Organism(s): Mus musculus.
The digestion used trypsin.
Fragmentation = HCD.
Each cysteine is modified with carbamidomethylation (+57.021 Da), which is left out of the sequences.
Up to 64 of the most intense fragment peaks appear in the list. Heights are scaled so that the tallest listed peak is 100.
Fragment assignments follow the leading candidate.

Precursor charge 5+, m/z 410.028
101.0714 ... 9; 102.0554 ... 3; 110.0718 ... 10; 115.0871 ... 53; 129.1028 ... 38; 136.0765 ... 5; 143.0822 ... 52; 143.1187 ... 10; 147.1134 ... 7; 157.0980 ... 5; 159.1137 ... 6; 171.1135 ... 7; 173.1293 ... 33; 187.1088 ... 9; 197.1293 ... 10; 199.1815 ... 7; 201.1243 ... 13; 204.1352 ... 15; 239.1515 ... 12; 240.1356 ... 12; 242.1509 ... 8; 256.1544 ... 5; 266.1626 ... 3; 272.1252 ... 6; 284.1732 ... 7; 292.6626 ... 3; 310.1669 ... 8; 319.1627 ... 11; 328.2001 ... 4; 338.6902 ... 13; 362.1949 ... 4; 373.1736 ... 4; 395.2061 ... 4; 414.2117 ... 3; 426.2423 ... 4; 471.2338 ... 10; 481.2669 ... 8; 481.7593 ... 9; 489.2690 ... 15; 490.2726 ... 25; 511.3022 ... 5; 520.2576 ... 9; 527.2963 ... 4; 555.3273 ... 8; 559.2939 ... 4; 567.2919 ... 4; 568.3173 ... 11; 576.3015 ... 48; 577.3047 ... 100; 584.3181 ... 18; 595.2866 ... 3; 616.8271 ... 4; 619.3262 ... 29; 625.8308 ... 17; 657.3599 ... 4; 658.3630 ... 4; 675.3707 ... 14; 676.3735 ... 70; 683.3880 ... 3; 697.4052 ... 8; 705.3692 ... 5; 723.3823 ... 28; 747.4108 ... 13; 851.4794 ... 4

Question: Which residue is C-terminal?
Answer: It is lysine (K).

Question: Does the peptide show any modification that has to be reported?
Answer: No reportable modification.

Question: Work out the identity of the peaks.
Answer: 147.1134 -> y1 +K | 284.1732 -> y2 +H | 511.3022 -> y4 +VQ | 256.1544 -> y4++ | 723.3823 -> y6 +PD | 362.1949 -> y6++ | 851.4794 -> y7 +K | 426.2423 -> y7++ | 490.2726 -> y8++ +Q | 568.3173 -> y10++ +GV | 625.8308 -> y11++ +D | 675.3707 -> y12++ +V | 697.4052 -> b6 | 129.1028 -> y1-H2O | 266.1626 -> y2-H2O | 395.2061 -> y3-NH3 | 705.3692 -> y6-H2O | 481.2669 -> y8-H2O++ | 481.7593 -> y8-NH3++ | 616.8271 -> y11-H2O++ | 199.1815 -> a2 | 272.1252 -> internal-GVD | 414.2117 -> internal-RQE | 471.2338 -> internal-RQEG | 527.2963 -> internal-LRQE | 101.0714 -> imm. Q | 102.0554 -> imm. E | 110.0718 -> imm. H

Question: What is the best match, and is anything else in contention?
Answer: LLRQEGVDGVQKPDVQHK
Match confidence: 0.99

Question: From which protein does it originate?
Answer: Alpha-1B-glycoprotein (A1bg, Q19LI2), residues 163 to 180.

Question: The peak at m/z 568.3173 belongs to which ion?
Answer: m/z: 568.3173 | Ion: y10++ | Description: the last 10 residues (GVQKPDVQHK), charge 2+

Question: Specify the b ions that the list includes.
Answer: b6.

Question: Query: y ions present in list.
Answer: y1, y2, y4, y6, y7, y8, y10, y11 and y12.